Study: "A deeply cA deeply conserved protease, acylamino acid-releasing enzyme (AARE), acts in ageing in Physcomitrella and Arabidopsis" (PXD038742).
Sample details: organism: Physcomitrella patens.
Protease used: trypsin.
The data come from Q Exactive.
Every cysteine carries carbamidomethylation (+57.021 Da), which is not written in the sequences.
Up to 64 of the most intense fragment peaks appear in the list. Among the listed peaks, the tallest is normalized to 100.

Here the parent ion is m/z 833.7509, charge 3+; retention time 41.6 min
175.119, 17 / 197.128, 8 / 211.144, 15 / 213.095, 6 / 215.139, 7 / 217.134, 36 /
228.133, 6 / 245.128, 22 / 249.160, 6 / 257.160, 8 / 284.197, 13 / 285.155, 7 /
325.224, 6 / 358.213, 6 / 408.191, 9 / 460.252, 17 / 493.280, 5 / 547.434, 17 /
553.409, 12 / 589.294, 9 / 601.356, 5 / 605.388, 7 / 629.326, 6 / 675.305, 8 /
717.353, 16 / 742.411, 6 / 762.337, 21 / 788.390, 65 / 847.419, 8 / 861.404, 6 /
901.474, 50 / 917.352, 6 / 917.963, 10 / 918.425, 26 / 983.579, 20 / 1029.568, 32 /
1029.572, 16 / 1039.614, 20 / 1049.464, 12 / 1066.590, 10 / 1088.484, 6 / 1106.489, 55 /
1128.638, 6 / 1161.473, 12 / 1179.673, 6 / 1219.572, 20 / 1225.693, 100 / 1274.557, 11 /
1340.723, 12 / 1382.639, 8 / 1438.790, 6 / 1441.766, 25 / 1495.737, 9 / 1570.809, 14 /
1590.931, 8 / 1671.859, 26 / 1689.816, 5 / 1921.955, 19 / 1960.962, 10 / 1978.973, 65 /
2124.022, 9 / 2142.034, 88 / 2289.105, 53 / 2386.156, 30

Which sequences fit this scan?
IPFYGSYTETDPVKIAQEGVER
Certainty: confident, 99%

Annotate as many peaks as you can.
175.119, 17 y1 / 197.128, 8 internal PV / 211.144, 15 b2 / 213.095, 6 none / 215.139, 7 none / 217.134, 36 internal PF-CO /
228.133, 6 none / 245.128, 22 internal PF / 249.160, 6 none / 257.160, 8 none / 284.197, 13 none / 285.155, 7 none /
325.224, 6 internal PVK / 358.213, 6 b3 / 408.191, 9 internal PFY / 460.252, 17 y4 / 493.280, 5 none / 547.434, 17 none /
553.409, 12 none / 589.294, 9 y5 / 601.356, 5 none / 605.388, 7 none / 629.326, 6 none / 675.305, 8 none /
717.353, 16 y6 / 742.411, 6 none / 762.337, 21 none / 788.390, 65 y7 / 847.419, 8 none / 861.404, 6 none /
901.474, 50 y8 / 917.352, 6 none / 917.963, 10 y16^2 / 918.425, 26 none / 983.579, 20 none / 1029.568, 32 y9 /
1029.572, 16 none / 1039.614, 20 none / 1049.464, 12 none / 1066.590, 10 none / 1088.484, 6 none / 1106.489, 55 none /
1128.638, 6 y10 / 1161.473, 12 none / 1179.673, 6 none / 1219.572, 20 none / 1225.693, 100 y11 / 1274.557, 11 b11 /
1340.723, 12 y12 / 1382.639, 8 none / 1438.790, 6 none / 1441.766, 25 y13 / 1495.737, 9 none / 1570.809, 14 y14 /
1590.931, 8 none / 1671.859, 26 y15 / 1689.816, 5 none / 1921.955, 19 y17 / 1960.962, 10 y18-H2O / 1978.973, 65 y18 /
2124.022, 9 y19-H2O / 2142.034, 88 y19 / 2289.105, 53 y20 / 2386.156, 30 y21